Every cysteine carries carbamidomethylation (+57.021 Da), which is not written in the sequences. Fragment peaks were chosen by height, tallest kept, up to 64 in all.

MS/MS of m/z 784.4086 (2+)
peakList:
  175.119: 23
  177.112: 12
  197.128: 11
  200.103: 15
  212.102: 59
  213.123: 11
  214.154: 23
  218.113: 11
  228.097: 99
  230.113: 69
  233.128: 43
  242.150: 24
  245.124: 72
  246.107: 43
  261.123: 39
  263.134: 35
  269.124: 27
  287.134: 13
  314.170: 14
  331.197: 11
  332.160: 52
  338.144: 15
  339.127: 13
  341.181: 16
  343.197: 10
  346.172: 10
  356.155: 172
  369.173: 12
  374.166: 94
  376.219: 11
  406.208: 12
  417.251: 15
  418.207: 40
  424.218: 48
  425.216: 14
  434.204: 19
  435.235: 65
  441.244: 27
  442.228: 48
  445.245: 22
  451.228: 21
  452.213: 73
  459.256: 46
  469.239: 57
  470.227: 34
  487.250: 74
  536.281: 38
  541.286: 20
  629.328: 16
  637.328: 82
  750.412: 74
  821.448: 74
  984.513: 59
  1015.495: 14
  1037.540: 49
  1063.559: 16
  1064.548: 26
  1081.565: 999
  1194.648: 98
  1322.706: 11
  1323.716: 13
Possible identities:
1. SGTQLPYAITTPYR (confidence 99%)
Modified residues: none | Chemical formula: C71H110N18O22 | Precursor mass error: -1.0 ppm | Bonds covered: 10 of 13 | Protein: Pyruvate dehydrogenase E1 component (aceE, Q59637) | Neutral mass: 1566.803 Da
Fragment annotation:
175.12 → y1
212.10 → int(TQ-H2O)
214.15 → int(QL-CO)
218.11 → a3
228.10 → b3-H2O
230.11 → int(TQ)
233.13 → int(PY-CO)
242.15 → int(QL)
246.11 → b3
261.12 → int(PY)
269.12 → int(GTQ-H2O)
287.13 → int(GTQ)
332.16 → int(PYA)
343.20 → int(TQL)
346.17 → a4
356.16 → b4-H2O
374.17 → b4
418.21 → y3-NH3
435.24 → y3
445.25 → int(LPYA)
459.26 → a5
469.24 → b5-H2O
470.23 → b5-NH3
487.25 → b5
536.28 → y4
541.29 → y9++
637.33 → y5
750.41 → y6
821.45 → y7
984.51 → y8
1063.56 → y9-H2O
1081.57 → y9
1194.65 → y10
1322.71 → y11
1323.72 → y11 iso1

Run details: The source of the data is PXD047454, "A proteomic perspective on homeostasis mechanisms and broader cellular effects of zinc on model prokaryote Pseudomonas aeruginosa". The sample under study is from Pseudomonas aeruginosa PAO1. Sample details: material: cells; medium: M9 minimal medium; time: 16 h (mid-log phase). Digested with trypsin. The mass spectrometer was Q Exactive.